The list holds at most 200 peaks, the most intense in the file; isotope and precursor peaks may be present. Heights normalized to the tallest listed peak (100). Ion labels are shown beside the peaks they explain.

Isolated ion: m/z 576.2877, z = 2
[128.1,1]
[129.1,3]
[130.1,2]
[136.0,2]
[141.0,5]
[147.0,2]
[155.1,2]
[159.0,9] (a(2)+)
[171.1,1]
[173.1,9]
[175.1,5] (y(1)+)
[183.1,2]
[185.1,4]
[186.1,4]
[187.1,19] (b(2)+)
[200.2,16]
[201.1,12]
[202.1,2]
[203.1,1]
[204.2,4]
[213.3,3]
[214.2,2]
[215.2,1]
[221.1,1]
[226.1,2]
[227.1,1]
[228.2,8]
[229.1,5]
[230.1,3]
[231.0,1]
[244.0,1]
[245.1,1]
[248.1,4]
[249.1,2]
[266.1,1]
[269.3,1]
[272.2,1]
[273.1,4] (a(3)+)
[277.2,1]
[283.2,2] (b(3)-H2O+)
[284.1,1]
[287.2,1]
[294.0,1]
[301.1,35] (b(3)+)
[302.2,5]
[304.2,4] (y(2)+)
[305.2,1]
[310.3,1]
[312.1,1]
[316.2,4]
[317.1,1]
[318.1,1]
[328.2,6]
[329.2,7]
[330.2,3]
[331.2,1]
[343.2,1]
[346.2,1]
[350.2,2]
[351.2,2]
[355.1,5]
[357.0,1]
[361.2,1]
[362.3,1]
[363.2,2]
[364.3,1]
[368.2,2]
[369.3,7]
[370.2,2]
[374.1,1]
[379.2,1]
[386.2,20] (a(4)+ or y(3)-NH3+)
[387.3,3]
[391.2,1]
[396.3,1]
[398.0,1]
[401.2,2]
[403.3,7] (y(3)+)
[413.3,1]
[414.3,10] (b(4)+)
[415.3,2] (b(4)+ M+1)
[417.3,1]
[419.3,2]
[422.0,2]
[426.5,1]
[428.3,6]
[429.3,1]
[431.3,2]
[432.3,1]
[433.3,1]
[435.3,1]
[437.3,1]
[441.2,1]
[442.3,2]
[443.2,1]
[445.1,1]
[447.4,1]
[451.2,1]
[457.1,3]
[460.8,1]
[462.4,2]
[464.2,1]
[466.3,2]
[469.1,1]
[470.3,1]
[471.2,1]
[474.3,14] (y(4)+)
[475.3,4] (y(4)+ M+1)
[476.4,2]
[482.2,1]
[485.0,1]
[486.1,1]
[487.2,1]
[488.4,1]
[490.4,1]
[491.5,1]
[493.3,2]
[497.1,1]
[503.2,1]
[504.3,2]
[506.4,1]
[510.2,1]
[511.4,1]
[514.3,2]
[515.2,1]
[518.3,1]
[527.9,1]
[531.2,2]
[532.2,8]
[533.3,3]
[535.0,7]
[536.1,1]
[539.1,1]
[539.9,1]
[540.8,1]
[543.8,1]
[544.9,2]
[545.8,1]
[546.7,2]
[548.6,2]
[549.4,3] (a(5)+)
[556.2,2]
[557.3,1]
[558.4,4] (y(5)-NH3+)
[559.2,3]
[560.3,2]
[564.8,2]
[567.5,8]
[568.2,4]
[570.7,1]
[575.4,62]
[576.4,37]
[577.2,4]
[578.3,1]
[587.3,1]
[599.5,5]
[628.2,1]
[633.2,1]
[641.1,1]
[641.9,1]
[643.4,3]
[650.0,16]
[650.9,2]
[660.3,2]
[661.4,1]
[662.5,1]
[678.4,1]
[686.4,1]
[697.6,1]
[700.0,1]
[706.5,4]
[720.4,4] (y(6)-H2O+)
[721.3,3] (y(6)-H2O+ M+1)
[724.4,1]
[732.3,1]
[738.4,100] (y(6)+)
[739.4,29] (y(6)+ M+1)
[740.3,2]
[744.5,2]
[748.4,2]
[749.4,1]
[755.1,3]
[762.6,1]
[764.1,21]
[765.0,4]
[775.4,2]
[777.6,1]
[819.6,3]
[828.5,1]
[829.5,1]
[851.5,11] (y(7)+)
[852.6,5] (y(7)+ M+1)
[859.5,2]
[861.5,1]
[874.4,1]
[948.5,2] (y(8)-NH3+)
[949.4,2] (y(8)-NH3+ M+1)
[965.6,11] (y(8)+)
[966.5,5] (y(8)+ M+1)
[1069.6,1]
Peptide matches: {"GENIYTAVER": "99%"}
Chemical formula: C49H78N14O18
Error: -0.9 ppm
Matched intensity: 38%
Protein match: 5'-Nucleotidase domain protein (Ccel_2519, B8I682)
Organism: Ruminiclostridium cellulolyticum

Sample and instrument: Digestion protease: trypsin. Fragmentation was carried out by HCD, with LTQ Orbitrap Elite as the instrument. MS2 resolution: low (0.5 m/z tolerance).